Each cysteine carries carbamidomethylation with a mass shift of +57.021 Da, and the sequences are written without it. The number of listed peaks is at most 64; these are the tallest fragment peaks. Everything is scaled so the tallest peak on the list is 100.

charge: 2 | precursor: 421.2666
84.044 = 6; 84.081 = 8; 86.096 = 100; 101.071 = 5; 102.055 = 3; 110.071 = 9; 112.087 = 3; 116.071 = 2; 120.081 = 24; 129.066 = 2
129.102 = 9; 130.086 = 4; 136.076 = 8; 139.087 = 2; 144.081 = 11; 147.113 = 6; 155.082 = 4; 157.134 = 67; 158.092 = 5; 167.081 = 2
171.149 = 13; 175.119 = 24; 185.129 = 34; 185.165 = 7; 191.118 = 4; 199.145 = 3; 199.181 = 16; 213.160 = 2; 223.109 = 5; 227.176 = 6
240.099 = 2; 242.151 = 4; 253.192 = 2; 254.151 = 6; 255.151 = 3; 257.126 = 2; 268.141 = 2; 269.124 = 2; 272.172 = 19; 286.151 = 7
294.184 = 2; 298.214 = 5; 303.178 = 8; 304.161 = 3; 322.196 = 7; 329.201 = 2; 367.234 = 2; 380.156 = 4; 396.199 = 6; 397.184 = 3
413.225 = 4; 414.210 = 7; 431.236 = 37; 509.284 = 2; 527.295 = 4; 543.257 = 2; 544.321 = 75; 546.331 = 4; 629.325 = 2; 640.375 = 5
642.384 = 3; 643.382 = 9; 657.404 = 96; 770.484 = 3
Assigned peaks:
- 175.119: y1+
- 303.178: y2+
- 431.236: y3+
- 544.321: y4+
- 657.404: y5+
- 770.484: y6+
- 185.129: b2+
- 298.214: b3+
- 158.092: y1-NH3+
- 286.151: y2-NH3+
- 413.225: y3-H2O+
- 414.210: y3-NH3+
- 527.295: y4-NH3+
- 640.375: y5-NH3+
- 157.134: a2+
- 199.181: internal LL-CO
- 227.176: internal LL
- 242.151: internal LQ
- 257.126: internal QQ
- 84.044: imm(Q-NH3)
- 86.096: imm(L/I)
- 101.071: imm(Q)
- 112.087: imm(R-NH3)
Top hit: ALLLQQR
Estimated confidence: 99%
Chemical formula: C37H68N12O10
Precursor error: +0.6 ppm
Backbone bonds with an ion: 6 of 6
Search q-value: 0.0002
Observed mass: 840.519 Da
Order taken from the database: none

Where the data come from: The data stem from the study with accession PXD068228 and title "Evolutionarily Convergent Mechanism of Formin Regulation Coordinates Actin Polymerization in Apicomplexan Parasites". In terms of species, the sample is from Toxoplasma gondii ME49. Sample conditions: strain: ME49; extract: in-gel tryptic digest. Peptides were produced with trypsin as the protease. Recorded on Orbitrap Eclipse.